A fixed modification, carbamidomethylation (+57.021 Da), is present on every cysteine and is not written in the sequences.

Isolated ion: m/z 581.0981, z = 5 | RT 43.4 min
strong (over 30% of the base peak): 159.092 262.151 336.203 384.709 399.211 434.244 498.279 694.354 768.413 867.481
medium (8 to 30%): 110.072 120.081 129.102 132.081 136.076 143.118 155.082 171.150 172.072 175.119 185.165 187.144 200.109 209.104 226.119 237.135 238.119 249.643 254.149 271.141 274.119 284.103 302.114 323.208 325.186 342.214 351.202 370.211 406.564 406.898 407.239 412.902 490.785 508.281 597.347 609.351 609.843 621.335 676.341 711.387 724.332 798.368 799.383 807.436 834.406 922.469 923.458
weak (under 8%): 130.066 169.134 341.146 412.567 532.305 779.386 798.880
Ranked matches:
  VVHATEGLDWEDKDAPGTLVGNVVHSR	0.99
Mods: none; Precursor error: +4.3 ppm; Intensity explained: 76%; Bonds covered: 16 of 26; Protein's organism: Homo sapiens; Measured neutral mass: 2900.454 Da
Fragment matches:
175.119	y1+
262.151	y2+
399.211	y3+
200.109	y3++
498.279	y4+
249.643	y4++
597.347	y5+
711.387	y6+
768.413	y7+
384.709	y7++
867.481	y8+
434.244	y8++
490.785	y9++
412.567	y12+++
336.203	b3+
407.239	b4+
694.354	b7+
807.436	b8+
922.469	b9+
798.368	b14++
532.305	y10-H2O++
676.341	b7-H2O+
171.150	a2+
155.082	int. PG
172.072	int. GN
209.104	int. HA
226.119	int. APG
237.135	int. VH
271.141	int. VGN
274.119	int. DW-CO
302.114	int. DW
341.146	int. DAPG
370.211	int. VGNV
110.072	Imm-H
159.092	Imm-W
412.902	y12+++ 13C

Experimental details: The sample is from Homo sapiens. Precursor fragmentation: HCD.